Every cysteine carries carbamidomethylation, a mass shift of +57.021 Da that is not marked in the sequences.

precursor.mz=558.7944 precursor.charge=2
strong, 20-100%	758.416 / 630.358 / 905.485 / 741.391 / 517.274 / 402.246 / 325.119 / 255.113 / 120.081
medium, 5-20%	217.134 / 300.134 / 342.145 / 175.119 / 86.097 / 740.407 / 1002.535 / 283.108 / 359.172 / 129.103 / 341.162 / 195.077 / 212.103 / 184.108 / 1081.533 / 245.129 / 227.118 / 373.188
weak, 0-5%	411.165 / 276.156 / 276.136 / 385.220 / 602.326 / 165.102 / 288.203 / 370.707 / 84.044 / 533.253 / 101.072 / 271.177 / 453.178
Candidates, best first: {"NPFQLDNIR": "99%"}
Elemental formula: C49H77N15O15
Calculated monoisotopic mass: 1115.5724 Da
Share of listed intensity explained: 81%
Cleavages seen: 8 of 8
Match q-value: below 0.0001
Protein match: Membrane protein insertase YidC (yidC, A0A0B7GU02)
Location: 349-357
Stretches of unproven order: none
Annotation: imm Q-NH3 84.044; imm L/I 86.097; imm Q 101.072; imm F 120.081; y1 175.119; a2 184.108; b2-NH3 195.077; b2 212.103; int PF-CO 217.134; int PF 245.129; y2-NH3 271.177; int FQ 276.136; y2 288.203; b3-H2O 341.162; b3-NH3 342.145; b3 359.172; y6-H2O++ 370.707; int PFQ 373.188; y3-NH3 385.220; y3 402.246; y4 517.274; y5 630.358; y6-H2O 740.407; y6-NH3 741.391; y6 758.416; y7 905.485; y8 1002.535

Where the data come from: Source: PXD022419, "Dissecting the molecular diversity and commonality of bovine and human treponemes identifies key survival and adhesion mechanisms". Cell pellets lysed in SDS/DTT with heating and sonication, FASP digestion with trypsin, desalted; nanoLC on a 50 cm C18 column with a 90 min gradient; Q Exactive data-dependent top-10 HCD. Conditions of this sample: organism: Treponema phagedenis; material: cell pellet. enzyme=trypsin. Acquired on Q Exactive.